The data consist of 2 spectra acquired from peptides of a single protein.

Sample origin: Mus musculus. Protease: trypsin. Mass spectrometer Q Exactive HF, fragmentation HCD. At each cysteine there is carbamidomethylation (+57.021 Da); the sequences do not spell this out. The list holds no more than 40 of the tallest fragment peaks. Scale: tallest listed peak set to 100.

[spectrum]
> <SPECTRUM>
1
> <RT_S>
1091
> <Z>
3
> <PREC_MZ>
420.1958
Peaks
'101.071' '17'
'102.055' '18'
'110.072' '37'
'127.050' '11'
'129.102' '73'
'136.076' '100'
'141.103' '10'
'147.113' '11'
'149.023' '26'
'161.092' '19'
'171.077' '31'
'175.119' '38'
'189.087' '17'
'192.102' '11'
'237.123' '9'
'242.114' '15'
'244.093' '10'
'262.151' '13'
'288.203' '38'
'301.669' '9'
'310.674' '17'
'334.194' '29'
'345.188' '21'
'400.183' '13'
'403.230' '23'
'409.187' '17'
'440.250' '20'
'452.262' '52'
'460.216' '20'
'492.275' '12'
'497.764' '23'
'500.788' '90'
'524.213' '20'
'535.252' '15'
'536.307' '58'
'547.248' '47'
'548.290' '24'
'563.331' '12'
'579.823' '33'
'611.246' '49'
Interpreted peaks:
  175.119 y1
  262.151 y2
  409.187 y3
  524.213 y4
  611.246 y5
  535.252 b4
  345.188 y3-CH4SO
  460.216 y4-CH4SO
  547.248 y5-CH4SO
  102.055 imm E
  136.076 imm Y
Suggested sequence: YKNELSDM(+15.99)SR [0.99]

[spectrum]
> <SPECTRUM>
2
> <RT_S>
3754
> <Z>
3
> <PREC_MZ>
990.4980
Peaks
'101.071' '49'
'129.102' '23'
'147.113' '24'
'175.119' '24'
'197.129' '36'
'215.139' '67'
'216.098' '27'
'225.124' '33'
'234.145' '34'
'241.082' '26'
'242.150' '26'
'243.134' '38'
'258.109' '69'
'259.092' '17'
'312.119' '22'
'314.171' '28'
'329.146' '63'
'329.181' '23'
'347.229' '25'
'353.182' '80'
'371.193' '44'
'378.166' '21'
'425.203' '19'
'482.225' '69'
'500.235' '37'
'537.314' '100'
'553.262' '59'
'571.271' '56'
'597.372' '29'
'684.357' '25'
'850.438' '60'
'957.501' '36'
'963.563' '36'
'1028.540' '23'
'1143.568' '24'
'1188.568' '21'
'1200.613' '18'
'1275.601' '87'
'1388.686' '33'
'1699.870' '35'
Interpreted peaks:
  147.113 y1
  234.145 y2
  347.229 y3
  597.372 y5
  957.501 y9
  1028.540 y10
  1188.568 y11
  1275.601 y12
  1388.686 y13
  1699.870 y16
  850.438 y16²⁺
  1143.568 y21²⁺
  243.134 b2
  371.193 b3
  500.235 b4
  571.271 b5
  684.357 b6
  129.102 y1-H2O
  225.124 b2-H2O
  353.182 b3-H2O
  482.225 b4-H2O
  553.262 b5-H2O
  215.139 a2
  216.098 int SQ
  241.082 int EE-H2O
  242.150 int IQ
  258.109 int QE
  259.092 int EE
  314.171 int EAL
  329.146 int QEA
  329.181 int LSQ
  101.071 imm Q
Suggested sequence: EIQEALSQLEEPTLISCAGSTDHLLSK [0.99]

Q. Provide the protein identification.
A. Huntingtin-interacting protein 1 (Hip1, Q8VD75).

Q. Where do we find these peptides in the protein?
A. YKNELSDMSR (117-126), EIQEALSQLEEPTLISCAGSTDHLLSK (626-652).

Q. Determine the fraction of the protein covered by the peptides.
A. 37 of the 1029 residues, or 4%.